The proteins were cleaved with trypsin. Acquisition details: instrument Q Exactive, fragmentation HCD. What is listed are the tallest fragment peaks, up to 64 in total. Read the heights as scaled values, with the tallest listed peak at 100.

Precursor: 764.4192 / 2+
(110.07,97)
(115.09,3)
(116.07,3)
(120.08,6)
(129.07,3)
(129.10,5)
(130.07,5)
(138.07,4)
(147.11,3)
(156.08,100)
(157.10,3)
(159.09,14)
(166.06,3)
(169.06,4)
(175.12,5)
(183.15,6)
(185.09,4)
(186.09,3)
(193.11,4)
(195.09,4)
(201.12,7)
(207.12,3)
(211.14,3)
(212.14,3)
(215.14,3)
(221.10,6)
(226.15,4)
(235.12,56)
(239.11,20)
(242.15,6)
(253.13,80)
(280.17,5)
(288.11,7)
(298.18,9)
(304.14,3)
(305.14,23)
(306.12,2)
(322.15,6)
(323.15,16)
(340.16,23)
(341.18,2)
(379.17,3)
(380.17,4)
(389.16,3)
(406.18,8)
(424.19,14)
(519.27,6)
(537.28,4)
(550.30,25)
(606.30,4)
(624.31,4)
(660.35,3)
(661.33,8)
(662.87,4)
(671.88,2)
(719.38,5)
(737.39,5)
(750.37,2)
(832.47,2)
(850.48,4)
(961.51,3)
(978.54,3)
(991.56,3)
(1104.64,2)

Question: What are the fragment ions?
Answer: {"156.08": "y1", "253.13": "y2", "340.16": "y3", "550.30": "y5", "991.56": "y9", "1104.64": "y10", "671.88": "y12 2+", "186.09": "b2", "323.15": "b3", "424.19": "b4", "537.28": "b5", "624.31": "b6", "737.39": "b7", "850.48": "b8", "978.54": "b9", "138.07": "y1-H2O", "235.12": "y2-H2O", "322.15": "y3-H2O", "660.35": "y6-H2O", "661.33": "y6-NH3", "662.87": "y12-H2O 2+", "169.06": "b2-NH3", "305.14": "b3-H2O", "306.12": "b3-NH3", "406.18": "b4-H2O", "519.27": "b5-H2O", "606.30": "b6-H2O", "719.38": "b7-H2O", "832.47": "b8-H2O", "961.51": "b9-NH3", "157.10": "SP-CO internal", "183.15": "PI-CO internal", "185.09": "SP internal", "201.12": "LS internal", "211.14": "PI internal", "215.14": "TL internal", "221.10": "HT-H2O internal", "239.11": "HT internal", "242.15": "IQ internal", "280.17": "PIS-H2O internal", "298.18": "PIS internal", "110.07": "immonium H"}

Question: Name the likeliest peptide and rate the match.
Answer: GQHTLSLIQPISPH
Probability correct: 0.99

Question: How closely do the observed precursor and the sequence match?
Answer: The deviation from the calculated m/z of 764.4175 is +2.2 ppm.

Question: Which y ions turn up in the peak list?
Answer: y1, y2, y3, y5, y9, y10 and y12.